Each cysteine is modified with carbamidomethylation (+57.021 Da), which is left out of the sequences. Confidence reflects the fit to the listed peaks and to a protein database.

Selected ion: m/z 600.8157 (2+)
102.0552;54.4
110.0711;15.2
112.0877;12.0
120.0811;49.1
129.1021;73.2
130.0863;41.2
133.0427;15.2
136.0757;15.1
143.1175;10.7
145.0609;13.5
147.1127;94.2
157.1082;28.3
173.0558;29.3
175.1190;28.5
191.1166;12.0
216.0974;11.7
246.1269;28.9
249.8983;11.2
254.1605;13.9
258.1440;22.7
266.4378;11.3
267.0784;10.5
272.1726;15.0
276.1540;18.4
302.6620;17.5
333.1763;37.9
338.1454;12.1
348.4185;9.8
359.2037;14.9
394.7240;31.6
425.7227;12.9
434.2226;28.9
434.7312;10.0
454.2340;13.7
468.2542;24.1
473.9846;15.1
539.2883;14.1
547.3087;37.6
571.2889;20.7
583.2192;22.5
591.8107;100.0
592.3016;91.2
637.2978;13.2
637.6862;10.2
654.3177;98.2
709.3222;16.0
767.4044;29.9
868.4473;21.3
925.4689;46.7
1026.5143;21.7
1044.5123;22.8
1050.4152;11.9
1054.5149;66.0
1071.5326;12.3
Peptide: RPGIDDITGEK [secure, 99%]
Formula: C50H85N15O19 | Calculated monoisotopic mass: 1199.6146 Da | Precursor error: +1.9 ppm | Explained intensity: 66% | Bonds covered: 8 of 10 | Residues whose order the peaks leave open: G3-D5
Explained peaks:
102.0552;54.4 "Imm-E"
110.0711;15.2 "?"
112.0877;12.0 "Imm-R-NH3"
120.0811;49.1 "?"
129.1021;73.2 "y1-H2O"
130.0863;41.2 "y1-NH3"
133.0427;15.2 "?"
136.0757;15.1 "?"
143.1175;10.7 "?"
145.0609;13.5 "?"
147.1127;94.2 "y1"
157.1082;28.3 "?"
173.0558;29.3 "?"
175.1190;28.5 "?"
191.1166;12.0 "?"
216.0974;11.7 "?"
246.1269;28.9 "?"
249.8983;11.2 "?"
254.1605;13.9 "b2"
258.1440;22.7 "y2-H2O"
266.4378;11.3 "?"
267.0784;10.5 "?"
272.1726;15.0 "?"
276.1540;18.4 "y2"
302.6620;17.5 "?"
333.1763;37.9 "y3"
338.1454;12.1 "?"
348.4185;9.8 "?"
359.2037;14.9 "?"
394.7240;31.6 "?"
425.7227;12.9 "b8-H2O²⁺"
434.2226;28.9 "y4"
434.7312;10.0 "b8²⁺"
454.2340;13.7 "b9-H2O²⁺"
468.2542;24.1 "?"
473.9846;15.1 "?"
539.2883;14.1 "b5"
547.3087;37.6 "y5"
571.2889;20.7 "?"
583.2192;22.5 "?"
591.8107;100.0 "parent-H2O²⁺"
592.3016;91.2 "parent-NH3²⁺"
637.2978;13.2 "b6-NH3"
637.6862;10.2 "?"
654.3177;98.2 "b6"
709.3222;16.0 "?"
767.4044;29.9 "b7"
868.4473;21.3 "b8"
925.4689;46.7 "b9"
1026.5143;21.7 "y10-H2O"
1044.5123;22.8 "y10"
1050.4152;11.9 "?"
1054.5149;66.0 "b10"
1071.5326;12.3 "?"

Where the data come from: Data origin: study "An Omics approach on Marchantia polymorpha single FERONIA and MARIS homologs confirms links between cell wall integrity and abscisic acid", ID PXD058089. Sample: Marchantia polymorpha. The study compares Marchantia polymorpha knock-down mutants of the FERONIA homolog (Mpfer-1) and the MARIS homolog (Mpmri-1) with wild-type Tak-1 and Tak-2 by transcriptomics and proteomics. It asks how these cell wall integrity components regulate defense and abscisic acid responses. Experimental condition: run type: fraction series; material: thallus with rhizoids; pooled conditions: Tak-1, Tak-2, Mpfer-1, Mpmri-1; extract: strong cation exchange fractionation; fraction: SCX fraction 7. The digestion used trypsin. Note that the data were acquired on Q Exactive Plus with HCD fragmentation.